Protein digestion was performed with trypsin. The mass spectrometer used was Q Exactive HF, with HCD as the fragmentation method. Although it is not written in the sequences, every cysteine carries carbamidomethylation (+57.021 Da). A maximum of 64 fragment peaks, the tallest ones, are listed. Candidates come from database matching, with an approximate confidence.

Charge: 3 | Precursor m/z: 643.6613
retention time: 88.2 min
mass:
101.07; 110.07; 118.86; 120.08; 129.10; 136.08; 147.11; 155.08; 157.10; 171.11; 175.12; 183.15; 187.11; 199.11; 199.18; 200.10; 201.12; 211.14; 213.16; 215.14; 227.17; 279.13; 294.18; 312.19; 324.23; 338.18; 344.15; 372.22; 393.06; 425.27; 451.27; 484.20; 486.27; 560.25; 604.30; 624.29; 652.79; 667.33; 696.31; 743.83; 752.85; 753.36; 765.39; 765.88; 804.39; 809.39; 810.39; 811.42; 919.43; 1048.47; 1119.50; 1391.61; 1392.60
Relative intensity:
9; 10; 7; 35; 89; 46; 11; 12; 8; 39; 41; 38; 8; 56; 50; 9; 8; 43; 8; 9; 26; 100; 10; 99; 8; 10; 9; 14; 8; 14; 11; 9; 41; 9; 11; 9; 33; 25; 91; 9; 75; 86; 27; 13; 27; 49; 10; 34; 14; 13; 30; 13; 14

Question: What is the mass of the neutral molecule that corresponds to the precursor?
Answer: Applying (m/z − 1.00728) × 3 yields 1927.962 Da.

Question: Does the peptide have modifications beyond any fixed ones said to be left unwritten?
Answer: No, none to report.

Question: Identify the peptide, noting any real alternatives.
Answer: TPLIISGQAEDHTDLYR
Estimated probability: 99%

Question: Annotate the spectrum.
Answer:
m/z 101.07: immonium Q
m/z 110.07: immonium H
m/z 136.08: immonium Y
m/z 171.11: a2
m/z 175.12: y1
m/z 183.15: int. PL-CO
m/z 199.11: b2
m/z 199.18: int. LI-CO
m/z 200.10: int. QA
m/z 201.12: int. IS
m/z 211.14: int. PL
m/z 227.17: int. LI
m/z 294.18: b3-H2O
m/z 312.19: b3
m/z 324.23: int. PLI
m/z 338.18: y2
m/z 344.15: int. SGQA
m/z 425.27: b4
m/z 451.27: y3
m/z 560.25: y9++
m/z 624.29: y10++
m/z 652.79: y11++
m/z 667.33: y5
m/z 696.31: y12++
m/z 752.85: y13++
m/z 753.36: y13++ isotope
m/z 804.39: y6
m/z 809.39: y14++
m/z 919.43: y7
m/z 1048.47: y8
m/z 1119.50: y9
m/z 1391.61: y12
m/z 1392.60: y12 isotope

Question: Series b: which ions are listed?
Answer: b2, b3 and b4.

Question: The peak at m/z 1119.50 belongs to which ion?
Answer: At m/z 1119.50 the ion is y9, which denotes the last 9 residues (AEDHTDLYR), charge 1+.